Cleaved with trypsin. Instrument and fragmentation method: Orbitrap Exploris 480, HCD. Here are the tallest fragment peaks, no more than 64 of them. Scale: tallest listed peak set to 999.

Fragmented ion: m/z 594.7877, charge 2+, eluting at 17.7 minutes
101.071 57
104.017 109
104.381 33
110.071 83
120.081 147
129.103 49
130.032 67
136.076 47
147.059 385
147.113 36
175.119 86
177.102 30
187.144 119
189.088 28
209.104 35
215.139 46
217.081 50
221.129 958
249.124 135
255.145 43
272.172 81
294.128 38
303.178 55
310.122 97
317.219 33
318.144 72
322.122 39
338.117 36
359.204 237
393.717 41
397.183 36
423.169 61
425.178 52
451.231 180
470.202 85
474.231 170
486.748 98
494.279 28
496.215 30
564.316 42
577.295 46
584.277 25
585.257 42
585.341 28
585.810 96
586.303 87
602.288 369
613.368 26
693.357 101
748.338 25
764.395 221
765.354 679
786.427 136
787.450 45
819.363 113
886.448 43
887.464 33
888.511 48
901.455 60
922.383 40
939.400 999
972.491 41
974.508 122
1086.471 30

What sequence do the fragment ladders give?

Precursor: m/z 594.7877; charge: 2+; neutral mass: 1187.561 Da.

Reading from the C-terminal end, the y series starts at water plus a proton (19.018):
y1 175.119: +156.101 = R
y3 451.231: +276.112 = possibly E + F (order not shown)
y4 564.316: +113.085 = L/I
y5 693.357: +129.041 = E
y6 764.395: +71.038 = A
y7 901.455: +137.060 = H
y8 972.491: +71.036 = A
Final y -> MH+: 216.08 = possibly C + L/I, or D + T, or E + S (order not shown)

b series read N-terminus first; origin at a proton (1.007):
b2 217.081: +216.074 = possibly C + L/I, or D + T, or E + S (order not shown)
b4 425.178: +208.097 = possibly A + H (order not shown)
b5 496.215: +71.037 = A

So far the sequence reads {216.074}AHAEL{276.112}R, with masses in place of the unread parts. Read L as L or I.

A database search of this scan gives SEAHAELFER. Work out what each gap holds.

216.074 = SE (calculated 216.075)
276.112 = FE (calculated 276.111)
Peptide mass: 1187.557 Da (calculated).

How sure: very strong
Peaks accounted for:
imm H: 110.071
imm F: 120.081
y1: 175.119
a2: 189.088
b2: 217.081
a4: 397.183
b4: 425.178
y3: 451.231
y8++: 486.748
b5: 496.215
y4: 564.316
y5: 693.357
y6: 764.395
y7: 901.455
y8: 972.491